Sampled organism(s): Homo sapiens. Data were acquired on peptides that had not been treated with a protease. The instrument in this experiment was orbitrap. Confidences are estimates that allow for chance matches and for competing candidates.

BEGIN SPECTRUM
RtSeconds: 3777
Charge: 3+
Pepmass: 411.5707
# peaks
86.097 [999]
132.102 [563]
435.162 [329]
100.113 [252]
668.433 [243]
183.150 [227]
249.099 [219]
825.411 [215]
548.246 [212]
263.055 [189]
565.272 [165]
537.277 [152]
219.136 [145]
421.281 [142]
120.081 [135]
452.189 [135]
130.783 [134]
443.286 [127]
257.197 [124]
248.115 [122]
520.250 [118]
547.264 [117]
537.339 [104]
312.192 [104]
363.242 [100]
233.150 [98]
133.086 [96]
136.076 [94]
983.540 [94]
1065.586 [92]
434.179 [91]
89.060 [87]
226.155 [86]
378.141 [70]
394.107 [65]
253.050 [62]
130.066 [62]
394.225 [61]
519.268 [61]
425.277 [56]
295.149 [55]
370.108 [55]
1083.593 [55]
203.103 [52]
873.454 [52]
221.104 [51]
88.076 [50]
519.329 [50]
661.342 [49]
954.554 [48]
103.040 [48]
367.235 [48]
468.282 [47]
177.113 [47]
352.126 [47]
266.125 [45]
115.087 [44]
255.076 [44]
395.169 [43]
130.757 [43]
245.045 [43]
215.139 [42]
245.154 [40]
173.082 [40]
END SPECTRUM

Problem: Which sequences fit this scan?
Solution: QHEGLPKPLTL, 0.99

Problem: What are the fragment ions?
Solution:
86.097  imm(L/I)
132.102  y1
215.139  y2-H2O
226.155  int(PK)
233.150  y2
248.115  b2-H2O
249.099  b2-NH3
266.125  b2
312.192  int(PLT)
378.141  b3-NH3
395.169  b3
425.277  y4-H2O
434.179  b4-H2O
435.162  b4-NH3
443.286  y4
452.189  b4
537.277  a5
537.339  int(PKPLT)
547.264  b5-H2O
548.246  b5-NH3
565.272  b5
668.433  y6
983.540  b9-NH3
1083.593  b10-H2O

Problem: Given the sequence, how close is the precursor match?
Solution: Taking 411.5714 as the calculated m/z, the error equals -1.8 ppm.